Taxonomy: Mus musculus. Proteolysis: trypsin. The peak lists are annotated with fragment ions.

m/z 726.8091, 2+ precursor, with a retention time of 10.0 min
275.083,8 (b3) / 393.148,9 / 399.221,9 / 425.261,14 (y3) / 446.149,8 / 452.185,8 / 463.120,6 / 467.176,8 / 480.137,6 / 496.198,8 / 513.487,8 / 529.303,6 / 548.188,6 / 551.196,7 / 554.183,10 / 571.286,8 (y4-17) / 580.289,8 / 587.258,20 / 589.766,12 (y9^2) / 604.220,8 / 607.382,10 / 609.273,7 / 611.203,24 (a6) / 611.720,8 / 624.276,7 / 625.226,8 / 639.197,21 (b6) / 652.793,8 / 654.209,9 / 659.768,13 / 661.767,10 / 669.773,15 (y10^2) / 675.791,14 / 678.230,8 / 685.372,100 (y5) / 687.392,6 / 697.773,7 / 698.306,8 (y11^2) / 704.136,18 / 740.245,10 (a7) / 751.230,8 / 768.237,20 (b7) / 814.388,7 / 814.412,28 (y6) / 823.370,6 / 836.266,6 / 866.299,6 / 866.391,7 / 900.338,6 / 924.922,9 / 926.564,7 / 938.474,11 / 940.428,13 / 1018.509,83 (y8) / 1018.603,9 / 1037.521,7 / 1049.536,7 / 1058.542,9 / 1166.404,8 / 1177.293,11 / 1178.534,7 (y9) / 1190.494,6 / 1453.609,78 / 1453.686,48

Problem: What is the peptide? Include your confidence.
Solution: GGC[Carbamidomethyl]C[Carbamidomethyl]GFEPYHIR (confident)

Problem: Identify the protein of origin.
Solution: Betaine--homocysteine S-methyltransferase 1 (Bhmt, O35490), residues 297 to 308; it is shared, with other genes numbering 1.

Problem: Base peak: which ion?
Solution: m/z 685.372 is y5: the last 5 residues (PYHIR), charge 1+.

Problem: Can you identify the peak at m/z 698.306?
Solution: The ion at m/z 698.306 is y11^2, corresponding to the last 11 residues (GCCGFEPYHIR), charge 2+.